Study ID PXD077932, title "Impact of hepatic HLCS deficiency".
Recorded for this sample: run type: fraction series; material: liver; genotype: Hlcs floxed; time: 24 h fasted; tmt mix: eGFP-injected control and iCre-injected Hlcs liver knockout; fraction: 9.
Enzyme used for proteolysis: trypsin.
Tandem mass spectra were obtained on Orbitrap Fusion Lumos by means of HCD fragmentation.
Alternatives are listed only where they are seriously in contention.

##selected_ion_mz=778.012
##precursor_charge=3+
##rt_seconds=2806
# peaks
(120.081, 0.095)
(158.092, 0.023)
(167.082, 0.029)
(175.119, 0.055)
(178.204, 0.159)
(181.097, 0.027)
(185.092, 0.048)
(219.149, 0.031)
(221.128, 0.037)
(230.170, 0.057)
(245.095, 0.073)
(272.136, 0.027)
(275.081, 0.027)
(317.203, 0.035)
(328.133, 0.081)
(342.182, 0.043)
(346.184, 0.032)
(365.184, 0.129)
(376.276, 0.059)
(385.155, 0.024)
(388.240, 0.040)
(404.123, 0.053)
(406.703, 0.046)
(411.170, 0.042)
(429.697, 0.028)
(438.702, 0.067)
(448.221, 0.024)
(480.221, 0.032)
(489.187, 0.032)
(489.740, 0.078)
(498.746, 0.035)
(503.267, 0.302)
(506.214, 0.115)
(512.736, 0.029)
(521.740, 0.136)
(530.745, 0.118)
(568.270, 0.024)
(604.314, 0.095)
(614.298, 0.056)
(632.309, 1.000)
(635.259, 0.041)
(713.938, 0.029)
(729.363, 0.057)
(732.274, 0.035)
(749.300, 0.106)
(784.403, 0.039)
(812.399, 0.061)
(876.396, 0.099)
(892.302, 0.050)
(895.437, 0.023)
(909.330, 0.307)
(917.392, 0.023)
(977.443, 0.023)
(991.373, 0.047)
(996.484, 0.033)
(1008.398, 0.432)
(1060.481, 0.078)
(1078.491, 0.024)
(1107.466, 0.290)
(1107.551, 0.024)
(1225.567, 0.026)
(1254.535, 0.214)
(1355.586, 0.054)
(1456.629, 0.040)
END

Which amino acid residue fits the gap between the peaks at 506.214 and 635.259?
gap=129.045; residue=glutamate (E); residue mass=129.043

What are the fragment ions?
y1	175.12
y3	346.18
y4	506.21
y5	635.26
y6	749.30
y7	909.33
y8	1008.40
y9	1107.47
y10	1254.54
y11	1355.59
y12	1456.63
b1	317.20
b2	388.24
b3	503.27
b4	632.31
b5	729.36
b6	876.40
b7	977.44
b8	1078.49
b9	1225.57
y1-NH3	158.09
y2-NH3	272.14
y4-NH3	489.19
y4-NH3 2+	245.10
y6-NH3	732.27
y7-NH3	892.30
y8-NH3	991.37
b4-H2O	614.30
b6-CH4SO	812.40
b8-H2O	1060.48
a4	604.31
int(C(cam)N)	275.08
int(C(cam)NE)	404.12
immonium F	120.08
cleaved tag	230.17

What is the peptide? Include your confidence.
(tmt)-SADEPM(ox)TTFVVC(cam)NEC(cam)GNR (confidence 99%)

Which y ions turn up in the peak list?
y1, y3, y4, y5, y6, y7, y8, y9, y10, y11 and y12.

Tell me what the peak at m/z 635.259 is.
mz=635.259; ion=y5; description=the last 5 residues (ECGNR), charge 1+

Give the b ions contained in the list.
b1, b2, b3, b4, b5, b6, b7, b8 and b9.